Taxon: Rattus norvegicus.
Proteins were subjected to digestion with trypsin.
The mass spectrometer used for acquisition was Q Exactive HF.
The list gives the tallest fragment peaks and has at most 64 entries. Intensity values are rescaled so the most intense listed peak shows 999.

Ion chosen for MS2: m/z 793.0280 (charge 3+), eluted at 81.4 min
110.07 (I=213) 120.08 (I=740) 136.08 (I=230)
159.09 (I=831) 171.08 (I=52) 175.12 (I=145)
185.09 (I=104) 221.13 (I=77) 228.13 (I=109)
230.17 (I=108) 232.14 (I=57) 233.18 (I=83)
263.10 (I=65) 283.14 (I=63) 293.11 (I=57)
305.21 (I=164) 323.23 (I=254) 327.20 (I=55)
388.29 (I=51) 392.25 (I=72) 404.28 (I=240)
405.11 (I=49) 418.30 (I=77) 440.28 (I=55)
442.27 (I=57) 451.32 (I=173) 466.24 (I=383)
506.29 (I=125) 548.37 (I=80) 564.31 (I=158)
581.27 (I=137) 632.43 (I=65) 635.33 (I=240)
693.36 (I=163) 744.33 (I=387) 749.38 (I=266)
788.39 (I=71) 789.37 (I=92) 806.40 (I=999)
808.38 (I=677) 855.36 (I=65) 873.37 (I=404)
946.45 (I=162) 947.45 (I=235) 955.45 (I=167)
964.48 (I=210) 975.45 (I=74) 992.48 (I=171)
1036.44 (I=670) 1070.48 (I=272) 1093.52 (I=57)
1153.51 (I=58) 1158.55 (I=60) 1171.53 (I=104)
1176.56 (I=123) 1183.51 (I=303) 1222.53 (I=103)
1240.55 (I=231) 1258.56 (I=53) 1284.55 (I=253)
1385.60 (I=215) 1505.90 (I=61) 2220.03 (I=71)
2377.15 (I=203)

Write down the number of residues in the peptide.
The peptide has 17 residues.

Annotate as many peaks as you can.
y1: 175.12
y2: 232.14
y4: 466.24
y5: 581.27
y6: 744.33
y7: 873.37
y8: 1036.44
y9: 1183.51
y10: 1284.55
y11: 1385.60
b1: 392.25
b2: 506.29
b3: 635.33
b4: 749.38
b5: 806.40
b6: 992.48
b7: 1093.52
y7-18: 855.36
b5-18: 788.39
b5-17: 789.37
b6-17: 975.45
b8-18: 1176.56
a6: 964.48
internal-YE: 293.11
F immonium: 120.08
Y immonium: 136.08
W immonium: 159.09
tag ion: 305.21

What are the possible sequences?
[TMTpro]-SNENGWTTFYEYDSFGR, very high

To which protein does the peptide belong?
Teneurin transmembrane protein 4 (Tenm4, A0ABK0LJN5), residues 1781 to 1797 (not unique: other genes encoding it, 1).

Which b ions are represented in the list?
b1, b2, b3, b4, b5, b6 and b7.